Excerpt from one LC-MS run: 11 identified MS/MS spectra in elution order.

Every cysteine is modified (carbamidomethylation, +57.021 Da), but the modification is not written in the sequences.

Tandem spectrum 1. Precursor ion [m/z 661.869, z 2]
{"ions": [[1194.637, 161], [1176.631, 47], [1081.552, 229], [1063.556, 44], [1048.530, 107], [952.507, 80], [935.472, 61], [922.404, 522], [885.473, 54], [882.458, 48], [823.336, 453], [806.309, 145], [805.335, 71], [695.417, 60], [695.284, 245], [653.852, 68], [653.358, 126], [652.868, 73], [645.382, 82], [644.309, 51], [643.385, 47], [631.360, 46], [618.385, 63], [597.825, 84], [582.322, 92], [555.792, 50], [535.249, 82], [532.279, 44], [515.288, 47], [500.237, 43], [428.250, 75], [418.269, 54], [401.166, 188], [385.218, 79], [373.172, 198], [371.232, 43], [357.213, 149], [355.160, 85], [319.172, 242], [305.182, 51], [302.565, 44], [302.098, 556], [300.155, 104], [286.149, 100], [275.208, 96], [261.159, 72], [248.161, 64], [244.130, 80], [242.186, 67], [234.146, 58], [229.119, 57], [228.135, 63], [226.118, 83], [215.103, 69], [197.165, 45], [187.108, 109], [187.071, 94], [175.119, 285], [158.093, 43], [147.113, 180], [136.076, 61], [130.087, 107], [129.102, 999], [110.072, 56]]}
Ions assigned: y(1) (147.113) | y(2) (275.208) | y(5) (582.322) | y(6) (695.417) | y(8) (952.507) | y(9) (1081.552) | y(10) (1194.637) | y(10)(2+) (597.825) | b(2) (242.186) | b(3) (371.232) | b(8) (885.473) | b(9) (1048.530) | b(10) (1176.631) | y(1)-H2O (129.102) | y(1)-NH3 (130.087) | y(8)-NH3 (935.472) | y(9)-H2O (1063.556) | y(9)-H2O(2+) (532.279) | precursor-H2O(2+) (652.868) | precursor-NH3(2+) (653.358) | internal LEQE (500.237) | imm. Y (136.076)
Peptide call: KLEQEISGYKK
Confidence in the match: 0.99

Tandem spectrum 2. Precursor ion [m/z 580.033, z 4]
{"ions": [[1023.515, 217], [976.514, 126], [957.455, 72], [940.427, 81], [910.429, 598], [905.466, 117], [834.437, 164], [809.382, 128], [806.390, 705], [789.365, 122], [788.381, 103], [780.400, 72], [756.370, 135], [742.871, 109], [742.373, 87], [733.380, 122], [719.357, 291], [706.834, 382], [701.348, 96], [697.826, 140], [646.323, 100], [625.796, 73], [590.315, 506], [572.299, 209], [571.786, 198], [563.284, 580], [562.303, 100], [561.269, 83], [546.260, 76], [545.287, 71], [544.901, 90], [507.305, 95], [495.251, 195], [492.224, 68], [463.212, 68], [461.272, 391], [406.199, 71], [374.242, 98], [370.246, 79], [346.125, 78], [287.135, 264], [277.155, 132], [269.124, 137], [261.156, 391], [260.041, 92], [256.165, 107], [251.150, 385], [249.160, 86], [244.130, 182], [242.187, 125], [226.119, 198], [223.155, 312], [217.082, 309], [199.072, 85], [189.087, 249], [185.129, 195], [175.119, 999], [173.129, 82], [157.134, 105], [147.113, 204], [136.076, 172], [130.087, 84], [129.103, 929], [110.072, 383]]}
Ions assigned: y(1) (147.113) | y(2) (261.156) | y(3) (374.242) | y(4) (461.272) | y(5) (590.315) | y(6) (719.357) | y(7) (806.390) | y(8) (905.466) | b(2) (242.187) | b(3) (370.246) | b(4) (507.305) | b(7) (780.400) | b(8) (940.427) | b(13)(2+) (706.834) | b(14)(2+) (756.370) | y(1)-H2O (129.103) | y(1)-NH3 (130.087) | y(2)-NH3 (244.130) | y(6)-H2O (701.348) | y(7)-H2O (788.381) | y(7)-NH3 (789.365) | b(11)-H2O(2+) (625.796) | b(13)-H2O(2+) (697.826) | internal SEE (346.125) | imm. H (110.072)
Peptide call: LKQHSDACKAESGVSEESLNK
Confidence in the match: 0.99

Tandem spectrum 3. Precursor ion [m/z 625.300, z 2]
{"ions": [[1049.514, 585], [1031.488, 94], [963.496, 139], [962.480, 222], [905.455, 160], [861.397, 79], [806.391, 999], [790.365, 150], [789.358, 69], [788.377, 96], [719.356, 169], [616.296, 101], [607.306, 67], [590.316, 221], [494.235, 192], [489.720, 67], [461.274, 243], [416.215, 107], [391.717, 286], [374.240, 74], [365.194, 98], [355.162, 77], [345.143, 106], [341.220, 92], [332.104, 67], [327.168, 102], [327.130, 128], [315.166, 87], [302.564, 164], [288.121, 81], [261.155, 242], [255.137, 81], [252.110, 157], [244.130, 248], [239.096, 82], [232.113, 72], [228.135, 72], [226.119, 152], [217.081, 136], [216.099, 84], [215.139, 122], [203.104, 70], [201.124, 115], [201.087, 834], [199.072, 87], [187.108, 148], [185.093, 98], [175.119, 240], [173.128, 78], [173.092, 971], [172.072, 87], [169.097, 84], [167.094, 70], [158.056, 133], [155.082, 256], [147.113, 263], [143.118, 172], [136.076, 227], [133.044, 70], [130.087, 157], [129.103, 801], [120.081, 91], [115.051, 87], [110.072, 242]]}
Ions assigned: y(1) (147.113) | y(2) (261.155) | y(3) (374.240) | y(4) (461.274) | y(5) (590.316) | y(6) (719.356) | y(7) (806.391) | y(8) (905.455) | y(9) (962.480) | y(10) (1049.514) | b(2) (201.087) | b(3) (288.121) | b(4) (345.143) | y(1)-H2O (129.103) | y(1)-NH3 (130.087) | y(2)-NH3 (244.130) | y(7)-H2O (788.377) | y(7)-NH3 (789.358) | b(4)-H2O (327.130) | a(2) (173.092) | precursor-H2O(2+) (616.296) | internal VS-H2O (169.097) | internal SL-CO (173.128) | internal VS (187.108) | internal ES-H2O (199.072) | internal SL (201.124) | internal ES (217.081) | internal LN (228.135) | internal SLN (315.166)
Peptide call: AESGVSEESLNK
Confidence in the match: 0.99

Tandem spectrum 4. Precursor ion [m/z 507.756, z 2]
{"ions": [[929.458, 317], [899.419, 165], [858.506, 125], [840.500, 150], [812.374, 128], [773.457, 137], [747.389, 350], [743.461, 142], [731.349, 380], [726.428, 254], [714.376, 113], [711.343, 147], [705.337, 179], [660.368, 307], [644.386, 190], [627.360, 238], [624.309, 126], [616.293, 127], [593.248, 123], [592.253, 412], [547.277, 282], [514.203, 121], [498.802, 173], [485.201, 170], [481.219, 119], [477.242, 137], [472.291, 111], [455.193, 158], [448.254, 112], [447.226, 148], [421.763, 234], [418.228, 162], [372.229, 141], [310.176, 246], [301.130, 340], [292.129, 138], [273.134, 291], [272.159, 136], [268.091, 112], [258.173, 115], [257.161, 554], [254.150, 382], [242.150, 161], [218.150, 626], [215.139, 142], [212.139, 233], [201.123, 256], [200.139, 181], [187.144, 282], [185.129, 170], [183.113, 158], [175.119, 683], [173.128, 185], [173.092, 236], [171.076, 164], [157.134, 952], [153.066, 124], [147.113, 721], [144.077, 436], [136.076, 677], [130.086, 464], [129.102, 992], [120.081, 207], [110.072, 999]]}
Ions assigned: y(1) (147.113) | y(2) (310.176) | y(5) (714.376) | b(2) (301.130) | b(4) (592.253) | b(5) (705.337) | y(1)-H2O (129.102) | y(1)-NH3 (130.086) | a(2) (273.134) | internal YYQ (455.193) | imm. H (110.072) | imm. Y (136.076)
Peptide call: HYYQIYK
Confidence in the match: 0.95

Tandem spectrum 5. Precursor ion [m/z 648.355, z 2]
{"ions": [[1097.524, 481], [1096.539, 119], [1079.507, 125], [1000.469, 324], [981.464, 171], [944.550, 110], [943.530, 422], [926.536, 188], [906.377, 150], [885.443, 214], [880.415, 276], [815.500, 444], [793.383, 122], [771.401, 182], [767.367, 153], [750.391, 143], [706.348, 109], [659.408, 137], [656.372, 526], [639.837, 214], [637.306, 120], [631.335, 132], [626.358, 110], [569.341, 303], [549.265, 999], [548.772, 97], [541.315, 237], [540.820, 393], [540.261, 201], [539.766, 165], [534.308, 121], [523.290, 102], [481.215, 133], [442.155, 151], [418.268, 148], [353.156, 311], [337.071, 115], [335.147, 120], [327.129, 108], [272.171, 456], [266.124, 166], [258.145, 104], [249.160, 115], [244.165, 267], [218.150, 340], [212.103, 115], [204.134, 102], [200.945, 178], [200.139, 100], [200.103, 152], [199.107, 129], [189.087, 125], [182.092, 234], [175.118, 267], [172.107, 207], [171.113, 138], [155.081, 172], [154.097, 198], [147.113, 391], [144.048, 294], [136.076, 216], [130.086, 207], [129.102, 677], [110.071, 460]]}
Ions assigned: y(1) (147.113) | y(2) (218.150) | y(4) (418.268) | y(6) (659.408) | y(8) (815.500) | b(3) (353.156) | b(4) (481.215) | b(6) (637.306) | b(7) (750.391) | y(1)-H2O (129.102) | y(1)-NH3 (130.086) | y(2)-H2O (200.139) | y(9)-NH3 (926.536) | b(3)-H2O (335.147) | precursor-NH3(2+) (639.837) | imm. H (110.071)
Peptide call: TNHQGVLQSIAK
Confidence in the match: 0.99

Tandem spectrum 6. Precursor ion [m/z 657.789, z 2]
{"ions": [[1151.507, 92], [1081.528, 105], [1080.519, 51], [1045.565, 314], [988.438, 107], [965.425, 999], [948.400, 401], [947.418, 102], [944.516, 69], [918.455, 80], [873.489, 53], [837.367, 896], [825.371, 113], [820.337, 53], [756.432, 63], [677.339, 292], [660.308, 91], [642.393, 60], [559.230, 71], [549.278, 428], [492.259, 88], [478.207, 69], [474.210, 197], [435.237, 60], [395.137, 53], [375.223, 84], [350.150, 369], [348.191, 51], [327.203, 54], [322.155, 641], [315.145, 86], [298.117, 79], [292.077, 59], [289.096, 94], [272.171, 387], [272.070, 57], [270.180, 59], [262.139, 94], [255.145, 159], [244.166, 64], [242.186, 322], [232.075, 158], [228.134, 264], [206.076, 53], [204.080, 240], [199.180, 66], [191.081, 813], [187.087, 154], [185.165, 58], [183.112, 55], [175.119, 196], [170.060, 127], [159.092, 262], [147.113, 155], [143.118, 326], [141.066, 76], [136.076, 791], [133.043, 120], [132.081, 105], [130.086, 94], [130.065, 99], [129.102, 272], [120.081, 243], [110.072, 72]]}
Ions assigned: y(1) (175.119) | y(2) (272.171) | y(3) (435.237) | y(4) (492.259) | y(5) (549.278) | y(6) (677.339) | y(7) (837.367) | y(8) (965.425) | y(9) (1151.507) | b(2) (350.150) | b(3) (478.207) | y(2)-NH3 (255.145) | y(6)-NH3 (660.308) | y(7)-NH3 (820.337) | y(8)-NH3 (948.400) | a(2) (322.155) | internal QC (289.096) | internal WQ (315.145) | imm. C(cam) (133.043) | imm. Y (136.076) | imm. W (159.092)
Peptide call: YWQCQGGYPR
Confidence in the match: 0.99

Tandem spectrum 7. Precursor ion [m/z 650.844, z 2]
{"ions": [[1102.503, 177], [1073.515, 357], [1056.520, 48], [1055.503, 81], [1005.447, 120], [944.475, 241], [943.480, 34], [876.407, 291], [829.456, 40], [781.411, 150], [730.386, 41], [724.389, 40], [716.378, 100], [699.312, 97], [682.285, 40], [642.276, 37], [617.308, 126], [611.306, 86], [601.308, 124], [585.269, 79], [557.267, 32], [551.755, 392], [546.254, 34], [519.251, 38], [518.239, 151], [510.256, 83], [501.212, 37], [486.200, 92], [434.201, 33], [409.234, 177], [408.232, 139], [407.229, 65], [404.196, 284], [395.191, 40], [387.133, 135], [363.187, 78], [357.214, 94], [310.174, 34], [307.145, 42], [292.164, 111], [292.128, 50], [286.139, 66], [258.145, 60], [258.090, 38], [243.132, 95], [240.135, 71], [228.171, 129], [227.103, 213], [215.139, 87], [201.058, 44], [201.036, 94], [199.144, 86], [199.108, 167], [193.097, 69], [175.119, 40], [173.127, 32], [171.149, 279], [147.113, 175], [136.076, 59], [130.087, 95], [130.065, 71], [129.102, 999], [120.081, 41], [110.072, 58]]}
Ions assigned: y(1) (147.113) | y(3) (363.187) | y(4) (510.256) | y(5) (611.306) | y(6) (724.389) | y(7) (781.411) | y(8) (944.475) | y(9) (1073.515) | y(10)(2+) (601.308) | b(2) (228.171) | b(3) (357.214) | y(1)-H2O (129.102) | y(1)-NH3 (130.087) | y(2)-H2O (258.145) | y(9)-H2O (1055.503) | imm. F (120.081) | imm. Y (136.076)
Peptide call: VKEYGLTFSEK
Confidence in the match: 0.99
Likely interfering peptide: VVPECVVNPCK (2+), giving b(2) (199.144) | y(2) (307.145) | y(3) (404.196) | y(4) (518.239) | b(5) (585.269) | y(5) (617.308) | y(6) (716.378) | y(7) (876.407) | y(8) (1005.447) | y(9) (1102.503)

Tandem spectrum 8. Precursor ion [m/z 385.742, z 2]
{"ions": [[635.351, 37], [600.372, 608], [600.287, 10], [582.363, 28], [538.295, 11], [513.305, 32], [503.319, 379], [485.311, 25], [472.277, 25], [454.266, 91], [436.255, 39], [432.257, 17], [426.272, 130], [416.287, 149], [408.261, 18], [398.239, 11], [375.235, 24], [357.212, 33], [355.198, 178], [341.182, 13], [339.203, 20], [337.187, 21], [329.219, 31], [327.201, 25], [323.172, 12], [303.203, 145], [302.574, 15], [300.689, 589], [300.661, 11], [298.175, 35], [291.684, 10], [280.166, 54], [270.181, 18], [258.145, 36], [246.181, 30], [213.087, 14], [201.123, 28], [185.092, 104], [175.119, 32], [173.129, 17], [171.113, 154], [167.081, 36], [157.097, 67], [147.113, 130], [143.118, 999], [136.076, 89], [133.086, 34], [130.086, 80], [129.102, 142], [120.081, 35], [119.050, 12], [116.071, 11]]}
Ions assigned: y(1) (147.113) | y(2) (246.181) | y(3) (303.203) | y(4) (416.287) | y(5) (503.319) | y(6) (600.372) | y(6)(2+) (300.689) | b(2) (171.113) | b(4) (355.198) | y(1)-H2O (129.102) | y(1)-NH3 (130.086) | y(5)-H2O (485.311) | y(6)-H2O (582.363) | y(6)-H2O(2+) (291.684) | b(4)-H2O (337.187) | a(2) (143.118) | a(4) (327.201) | internal GV (157.097) | internal PS-H2O (167.081) | internal SL-CO (173.129) | internal PS (185.092) | internal SL (201.123) | internal SLG (258.145) | internal LGV (270.181) | internal LPS-H2O (280.166) | internal LPS (298.175) | internal SLGV (357.212) | internal PSLGV (454.266)
Peptide call: GLPSLGVK
Confidence in the match: 0.99

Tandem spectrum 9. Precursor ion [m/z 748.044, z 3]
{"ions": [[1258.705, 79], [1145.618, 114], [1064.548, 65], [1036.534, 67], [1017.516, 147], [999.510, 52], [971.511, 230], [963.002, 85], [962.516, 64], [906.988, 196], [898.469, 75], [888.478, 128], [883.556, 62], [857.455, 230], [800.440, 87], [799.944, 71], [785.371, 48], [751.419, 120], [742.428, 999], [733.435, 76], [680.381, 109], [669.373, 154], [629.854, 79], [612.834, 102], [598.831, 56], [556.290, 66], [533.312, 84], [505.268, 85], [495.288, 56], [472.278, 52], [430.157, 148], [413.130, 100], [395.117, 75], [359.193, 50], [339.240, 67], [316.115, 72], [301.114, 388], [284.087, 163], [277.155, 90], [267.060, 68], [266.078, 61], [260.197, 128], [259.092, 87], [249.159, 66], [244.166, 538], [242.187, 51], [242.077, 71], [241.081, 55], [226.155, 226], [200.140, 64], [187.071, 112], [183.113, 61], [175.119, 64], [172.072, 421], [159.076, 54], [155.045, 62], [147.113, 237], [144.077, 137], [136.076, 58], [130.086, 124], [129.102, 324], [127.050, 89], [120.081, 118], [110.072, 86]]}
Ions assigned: y(1) (147.113) | y(2) (260.197) | y(4) (533.312) | y(5) (680.381) | y(6) (751.419) | y(7) (888.478) | y(8) (1017.516) | y(9) (1145.618) | y(10) (1258.705) | y(10)(2+) (629.854) | y(12)(2+) (742.428) | y(13)(2+) (799.944) | y(14)(2+) (857.455) | y(15)(2+) (906.988) | y(16)(2+) (971.511) | y(18)(2+) (1064.548) | b(2) (172.072) | b(3) (301.114) | b(4) (430.157) | y(1)-H2O (129.102) | y(1)-NH3 (130.086) | y(2)-H2O (242.187) | y(8)-H2O (999.510) | y(15)-NH3(2+) (898.469) | y(16)-H2O(2+) (962.516) | y(16)-NH3(2+) (963.002) | b(2)-NH3 (155.045) | b(3)-NH3 (284.087) | b(4)-NH3 (413.130) | a(2) (144.077) | internal GE-CO (159.076) | internal GE (187.071) | internal PK (226.155) | internal EE-H2O (241.081) | internal EE (259.092) | internal GEE (316.115) | internal PKL (339.240) | internal PKLKEH (733.435) | imm. H (110.072) | imm. F (120.081) | y(13)(2+) 13C (800.440)
Peptide call: NGEEVDDPKLKEHAFCILK
Confidence in the match: 0.99

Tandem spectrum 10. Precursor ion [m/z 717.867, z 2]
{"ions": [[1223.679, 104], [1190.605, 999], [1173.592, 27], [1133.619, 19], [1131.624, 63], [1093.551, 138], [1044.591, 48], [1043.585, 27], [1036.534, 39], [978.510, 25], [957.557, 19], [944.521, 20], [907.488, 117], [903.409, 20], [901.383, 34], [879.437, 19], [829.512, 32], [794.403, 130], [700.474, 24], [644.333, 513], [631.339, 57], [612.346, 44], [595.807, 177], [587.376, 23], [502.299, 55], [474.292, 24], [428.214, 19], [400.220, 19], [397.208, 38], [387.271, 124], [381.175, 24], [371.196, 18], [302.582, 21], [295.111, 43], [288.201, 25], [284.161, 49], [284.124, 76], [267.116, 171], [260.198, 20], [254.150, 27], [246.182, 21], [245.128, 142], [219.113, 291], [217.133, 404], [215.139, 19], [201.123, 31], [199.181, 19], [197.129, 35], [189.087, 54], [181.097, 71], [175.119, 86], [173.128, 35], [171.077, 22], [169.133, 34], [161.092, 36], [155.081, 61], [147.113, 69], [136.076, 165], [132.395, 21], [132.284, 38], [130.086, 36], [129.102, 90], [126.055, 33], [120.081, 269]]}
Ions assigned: y(1) (175.119) | y(2) (288.201) | y(3) (387.271) | y(4) (502.299) | y(5) (631.339) | y(6) (794.403) | y(7) (907.488) | y(8) (1036.534) | y(9) (1093.551) | y(10) (1190.605) | y(10)(2+) (595.807) | y(11)(2+) (644.333) | b(2) (245.128) | a(2) (217.133) | internal PG (155.081) | internal PGE (284.124) | internal PPGE (381.175) | internal PGEL (397.208) | imm. F (120.081) | imm. Y (136.076)
Peptide call: FPPGELYEDVIR
Confidence in the match: 0.99

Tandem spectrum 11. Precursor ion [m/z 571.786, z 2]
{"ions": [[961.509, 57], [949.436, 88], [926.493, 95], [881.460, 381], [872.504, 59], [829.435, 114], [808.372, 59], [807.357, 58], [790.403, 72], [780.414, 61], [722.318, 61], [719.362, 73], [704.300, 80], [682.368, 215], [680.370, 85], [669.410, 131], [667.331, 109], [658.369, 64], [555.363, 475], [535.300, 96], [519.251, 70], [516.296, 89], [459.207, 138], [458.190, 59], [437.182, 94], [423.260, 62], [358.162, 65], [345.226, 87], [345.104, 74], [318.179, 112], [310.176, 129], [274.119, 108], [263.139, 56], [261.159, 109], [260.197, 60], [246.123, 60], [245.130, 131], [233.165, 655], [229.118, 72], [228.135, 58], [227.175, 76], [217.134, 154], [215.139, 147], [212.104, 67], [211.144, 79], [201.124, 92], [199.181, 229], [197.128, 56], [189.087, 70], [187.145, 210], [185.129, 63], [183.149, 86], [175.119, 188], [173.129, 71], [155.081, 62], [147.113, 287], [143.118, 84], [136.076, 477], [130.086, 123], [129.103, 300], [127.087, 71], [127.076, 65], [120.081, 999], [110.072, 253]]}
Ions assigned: y(1) (175.119) | y(5) (535.300) | y(6) (682.368) | y(7) (829.435) | y(8) (926.493) | b(7) (722.318) | b(7)-H2O (704.300) | a(2) (189.087) | imm. F (120.081)
Peptide call: SEPFFGGFVR
Confidence in the match: 0.99

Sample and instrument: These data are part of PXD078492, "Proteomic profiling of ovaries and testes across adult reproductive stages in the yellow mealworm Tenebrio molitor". Sample species: Tenebrio molitor. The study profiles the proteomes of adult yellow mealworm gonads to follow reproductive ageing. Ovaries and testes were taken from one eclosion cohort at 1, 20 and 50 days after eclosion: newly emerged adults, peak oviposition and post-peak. Sample details: material: ovary; time: 1 days post-eclosion. The protease here was trypsin. Fragment spectra were generated by HCD and measured on Q Exactive HF.